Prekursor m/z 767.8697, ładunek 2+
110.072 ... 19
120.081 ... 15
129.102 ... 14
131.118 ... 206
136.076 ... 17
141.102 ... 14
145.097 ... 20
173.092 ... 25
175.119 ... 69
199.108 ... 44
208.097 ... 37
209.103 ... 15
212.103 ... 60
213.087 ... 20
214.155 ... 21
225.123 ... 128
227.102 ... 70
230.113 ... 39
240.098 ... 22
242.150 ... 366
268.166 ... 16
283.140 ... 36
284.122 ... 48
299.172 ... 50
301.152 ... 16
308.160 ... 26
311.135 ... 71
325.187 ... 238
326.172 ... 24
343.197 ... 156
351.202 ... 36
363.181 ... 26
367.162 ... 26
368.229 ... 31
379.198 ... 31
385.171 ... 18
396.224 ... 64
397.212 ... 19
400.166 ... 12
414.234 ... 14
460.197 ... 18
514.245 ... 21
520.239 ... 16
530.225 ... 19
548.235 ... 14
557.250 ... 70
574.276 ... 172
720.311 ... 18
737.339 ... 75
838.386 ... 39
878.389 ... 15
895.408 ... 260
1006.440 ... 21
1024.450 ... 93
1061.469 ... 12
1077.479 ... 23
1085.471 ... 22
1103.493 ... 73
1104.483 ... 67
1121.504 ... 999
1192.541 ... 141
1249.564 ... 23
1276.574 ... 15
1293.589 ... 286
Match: LQTAPEGTYPNGMR
Est. probability: 99%
Mods: none
Calculated mass: 1533.7246 Da
Matched intensity: 83%
Backbone bonds with an ion: 10 of 13
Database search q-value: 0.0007
Observed mass: 1533.725 Da
Stretches of unproven order: L1-Q2, P10-N11, G12-M13
Annotated peaks: 136.076 immonium Y | 145.097 internal-TA-CO | 173.092 internal-TA | 175.119 y1 | 199.108 internal-PE-CO | 212.103 internal-PN | 214.155 a2 | 225.123 b2-NH3 | 227.102 internal-PE | 230.113 internal-QT | 242.150 b2 | 283.140 internal-QTA-H2O | 284.122 internal-PEG | 301.152 internal-QTA | 325.187 b3-H2O | 326.172 b3-NH3 | 343.197 b3 | 363.181 y3 | 385.171 internal-PEGT | 396.224 b4-H2O | 397.212 b4-NH3 | 400.166 internal-PNGM | 414.234 b4 | 460.197 y4-NH3 | 548.235 internal-PEGTY | 557.250 y5-NH3 | 574.276 y5 | 720.311 y6-NH3 | 737.339 y6 | 838.386 y7 | 878.389 y8-NH3 | 895.408 y8 | 1006.440 y9-H2O | 1024.450 y9 | 1103.493 y10-H2O | 1104.483 y10-NH3 | 1121.504 y10 | 1192.541 y11 | 1293.589 y12

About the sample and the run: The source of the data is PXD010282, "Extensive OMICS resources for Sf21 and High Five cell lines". The study covers Spodoptera frugiperda and Trichoplusia ni. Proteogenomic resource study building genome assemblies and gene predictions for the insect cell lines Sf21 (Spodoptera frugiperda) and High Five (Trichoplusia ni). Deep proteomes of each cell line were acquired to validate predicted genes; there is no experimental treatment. Sample conditions: strain: Sf21; material: cells; extract: tryptic peptides, high pH reversed-phase prefractionated; method: MaxQuant Andromeda peak list, HCD FTMS. Enzymatic digestion was performed using trypsin. These are deconvoluted peaks, so an ion of higher charge, the precursor included, can appear at its 1+ m/z.